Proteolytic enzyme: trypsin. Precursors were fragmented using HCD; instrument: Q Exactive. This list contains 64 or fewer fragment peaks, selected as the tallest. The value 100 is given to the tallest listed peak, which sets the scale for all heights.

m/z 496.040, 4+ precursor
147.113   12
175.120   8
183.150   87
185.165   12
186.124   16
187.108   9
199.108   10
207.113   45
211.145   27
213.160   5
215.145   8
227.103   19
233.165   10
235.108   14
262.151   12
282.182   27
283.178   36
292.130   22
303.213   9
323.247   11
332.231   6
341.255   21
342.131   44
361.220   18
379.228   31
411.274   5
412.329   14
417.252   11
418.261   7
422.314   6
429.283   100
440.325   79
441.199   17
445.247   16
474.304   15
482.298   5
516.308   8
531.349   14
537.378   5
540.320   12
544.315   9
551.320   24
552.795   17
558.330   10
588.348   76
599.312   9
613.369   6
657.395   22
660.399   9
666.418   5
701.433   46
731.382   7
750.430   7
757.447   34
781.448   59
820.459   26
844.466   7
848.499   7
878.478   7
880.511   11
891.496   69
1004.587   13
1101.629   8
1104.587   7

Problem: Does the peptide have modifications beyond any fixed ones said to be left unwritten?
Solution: No.

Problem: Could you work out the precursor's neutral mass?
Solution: 1980.131 Da, where the mass equals 4 times (m/z − 1.00728).

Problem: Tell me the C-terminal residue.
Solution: Lysine, symbol K.

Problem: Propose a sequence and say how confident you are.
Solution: KLVVPEDVPIAYVEPGKK, probability 99%

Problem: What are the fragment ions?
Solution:
y1	147.113
y3	332.231
y4	429.283
y4²⁺	215.145
y5	558.330
y6	657.395
y7	820.459
y8	891.496
y9	1004.587
y10	1101.629
y10²⁺	551.320
b3	341.255
b4	440.325
b5	537.378
b6	666.418
b7	781.448
b8	880.511
y4-H2O	411.274
y5-H2O	540.320
b3-H2O	323.247
b4-H2O	422.314
a4	412.329
int(PIA)	282.182
int(PGK)	283.178
int(PED)	342.131
int(VPED)	441.199
int(PIAY)	445.247
int(PIAYV)	544.315

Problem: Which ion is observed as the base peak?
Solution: The identity of the m/z 429.283 peak is y4: the last 4 residues (PGKK), charge 1+.

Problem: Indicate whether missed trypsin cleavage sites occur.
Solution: No cut occurred after K1 and K17, so the count is 2.